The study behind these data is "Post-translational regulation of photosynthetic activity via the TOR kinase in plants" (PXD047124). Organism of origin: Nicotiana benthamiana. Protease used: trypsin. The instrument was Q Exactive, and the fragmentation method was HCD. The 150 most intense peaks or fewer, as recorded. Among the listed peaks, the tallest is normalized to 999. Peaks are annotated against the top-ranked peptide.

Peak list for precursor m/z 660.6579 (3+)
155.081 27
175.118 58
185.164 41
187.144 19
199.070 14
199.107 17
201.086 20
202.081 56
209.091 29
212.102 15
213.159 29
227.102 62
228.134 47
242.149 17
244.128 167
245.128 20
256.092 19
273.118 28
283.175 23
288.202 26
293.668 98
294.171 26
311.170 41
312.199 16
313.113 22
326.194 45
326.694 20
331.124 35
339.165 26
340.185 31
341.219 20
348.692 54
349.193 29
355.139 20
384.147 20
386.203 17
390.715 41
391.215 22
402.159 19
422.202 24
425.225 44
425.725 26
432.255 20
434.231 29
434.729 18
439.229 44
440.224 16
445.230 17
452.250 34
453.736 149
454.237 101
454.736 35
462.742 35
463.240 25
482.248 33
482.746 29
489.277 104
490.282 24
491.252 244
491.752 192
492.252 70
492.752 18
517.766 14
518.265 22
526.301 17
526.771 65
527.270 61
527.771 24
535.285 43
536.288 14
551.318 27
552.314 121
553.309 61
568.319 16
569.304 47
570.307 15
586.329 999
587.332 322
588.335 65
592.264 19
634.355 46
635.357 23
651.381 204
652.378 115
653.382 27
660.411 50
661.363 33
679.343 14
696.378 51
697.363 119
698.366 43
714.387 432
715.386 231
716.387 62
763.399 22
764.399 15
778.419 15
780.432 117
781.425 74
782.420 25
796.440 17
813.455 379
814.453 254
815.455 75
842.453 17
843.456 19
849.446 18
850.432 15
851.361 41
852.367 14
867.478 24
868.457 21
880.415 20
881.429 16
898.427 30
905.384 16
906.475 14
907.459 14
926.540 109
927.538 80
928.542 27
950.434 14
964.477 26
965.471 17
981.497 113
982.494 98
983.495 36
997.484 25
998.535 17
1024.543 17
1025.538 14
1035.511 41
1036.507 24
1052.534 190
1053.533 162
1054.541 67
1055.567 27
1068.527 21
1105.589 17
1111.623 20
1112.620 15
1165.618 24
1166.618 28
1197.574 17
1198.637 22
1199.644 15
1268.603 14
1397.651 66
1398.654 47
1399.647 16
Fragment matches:
- 244.13: y_3 +PGA
- 553.31: b_5
- 898.43: b_8 +DET
- 997.48: b_9 +V
- 1068.53: b_10 +A
- 1197.57: b_11 +E
- 1268.60: b_12 +A
- 1397.65: b_13 +E
- 880.42: b_8-18
- 1398.65: b_13 13C
- 1399.65: b_13 13C2
Assignment: LDRPADETVAEAEPEIPGA
Chance of being right: 90%
Modified residues: none; Calculated monoisotopic mass: 1978.9484 Da; Error: +1.8 ppm; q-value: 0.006; Protein match: Small ribosomal subunit protein eS1 (cyc07, Q285L8); Precursor neutral mass: 1978.952 Da; Residues the ladder does not order: L1-A5, D6-T8, P14-I16, P17-A19